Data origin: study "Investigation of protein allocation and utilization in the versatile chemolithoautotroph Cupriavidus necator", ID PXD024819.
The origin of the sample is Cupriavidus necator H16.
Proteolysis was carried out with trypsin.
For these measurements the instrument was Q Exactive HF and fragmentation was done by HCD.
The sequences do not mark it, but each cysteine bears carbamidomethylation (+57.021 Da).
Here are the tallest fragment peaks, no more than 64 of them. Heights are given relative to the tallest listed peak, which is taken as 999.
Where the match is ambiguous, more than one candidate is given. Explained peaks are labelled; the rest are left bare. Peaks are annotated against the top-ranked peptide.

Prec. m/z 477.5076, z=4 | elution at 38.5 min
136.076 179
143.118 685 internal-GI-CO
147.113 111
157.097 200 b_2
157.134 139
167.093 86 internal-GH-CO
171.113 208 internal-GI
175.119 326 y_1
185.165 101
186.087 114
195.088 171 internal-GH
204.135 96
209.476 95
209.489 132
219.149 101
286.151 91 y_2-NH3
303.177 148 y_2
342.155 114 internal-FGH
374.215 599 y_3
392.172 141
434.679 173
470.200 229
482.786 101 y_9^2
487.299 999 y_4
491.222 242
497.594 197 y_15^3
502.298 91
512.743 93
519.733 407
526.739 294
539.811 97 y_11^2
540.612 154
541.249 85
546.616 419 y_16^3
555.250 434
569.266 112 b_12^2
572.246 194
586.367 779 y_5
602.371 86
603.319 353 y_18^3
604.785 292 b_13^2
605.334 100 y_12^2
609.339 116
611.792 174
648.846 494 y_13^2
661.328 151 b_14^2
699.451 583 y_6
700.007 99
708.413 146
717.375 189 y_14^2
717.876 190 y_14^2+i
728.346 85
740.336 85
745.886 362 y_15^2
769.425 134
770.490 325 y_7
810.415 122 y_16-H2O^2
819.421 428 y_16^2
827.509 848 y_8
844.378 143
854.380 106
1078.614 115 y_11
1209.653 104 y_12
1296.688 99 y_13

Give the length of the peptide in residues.
It contains 19 residues.

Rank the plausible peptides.
VGIFGHSMGGHGALVLAQR
Chance of being right: 99%

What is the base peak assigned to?
The signal at m/z 487.299 corresponds to y_4, namely the last 4 residues (LAQR), charge 1+.

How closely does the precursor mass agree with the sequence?
A theoretical m/z of 477.5072 puts the error at +0.9 ppm.